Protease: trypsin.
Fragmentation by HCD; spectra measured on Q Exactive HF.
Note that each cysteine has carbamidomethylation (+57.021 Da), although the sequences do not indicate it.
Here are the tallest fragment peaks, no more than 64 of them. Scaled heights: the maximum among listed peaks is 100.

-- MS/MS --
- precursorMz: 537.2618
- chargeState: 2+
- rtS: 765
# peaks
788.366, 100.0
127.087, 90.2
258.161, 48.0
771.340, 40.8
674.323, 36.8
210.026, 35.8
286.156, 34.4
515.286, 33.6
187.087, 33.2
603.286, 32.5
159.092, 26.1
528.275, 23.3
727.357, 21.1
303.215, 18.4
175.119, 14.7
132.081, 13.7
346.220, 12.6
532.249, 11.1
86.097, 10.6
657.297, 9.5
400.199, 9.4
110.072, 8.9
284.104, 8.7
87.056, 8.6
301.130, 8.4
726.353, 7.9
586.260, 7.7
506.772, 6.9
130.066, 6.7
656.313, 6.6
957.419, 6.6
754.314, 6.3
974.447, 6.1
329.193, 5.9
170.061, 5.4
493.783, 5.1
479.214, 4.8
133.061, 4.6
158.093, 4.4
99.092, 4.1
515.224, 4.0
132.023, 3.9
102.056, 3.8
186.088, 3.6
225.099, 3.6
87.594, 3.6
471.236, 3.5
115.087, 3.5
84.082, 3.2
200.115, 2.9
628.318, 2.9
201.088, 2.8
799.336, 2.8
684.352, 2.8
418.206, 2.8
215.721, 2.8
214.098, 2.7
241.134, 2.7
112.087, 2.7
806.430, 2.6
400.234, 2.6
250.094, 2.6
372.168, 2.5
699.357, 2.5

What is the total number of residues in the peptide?
Its length is 9 residues.

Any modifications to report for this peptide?
No, none to report.

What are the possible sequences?
VWNAANREN [high, 99%]

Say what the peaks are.
m/z 87.056: N immonium
m/z 102.056: E immonium
m/z 112.087: R-NH3 immonium
m/z 133.061: y1
m/z 158.093: internal NA-CO
m/z 159.092: W immonium
m/z 186.088: internal NA
m/z 258.161: a2
m/z 286.156: b2
m/z 301.130: internal WN
m/z 372.168: internal WNA
m/z 400.199: b3
m/z 418.206: y3
m/z 471.236: b4
m/z 479.214: y8-NH3 2+
m/z 515.224: y4-NH3
m/z 532.249: y4
m/z 586.260: y5-NH3
m/z 603.286: y5
m/z 628.318: a6
m/z 656.313: b6
m/z 657.297: y6-NH3
m/z 674.323: y6
m/z 771.340: y7-NH3
m/z 788.366: y7
m/z 957.419: y8-NH3
m/z 974.447: y8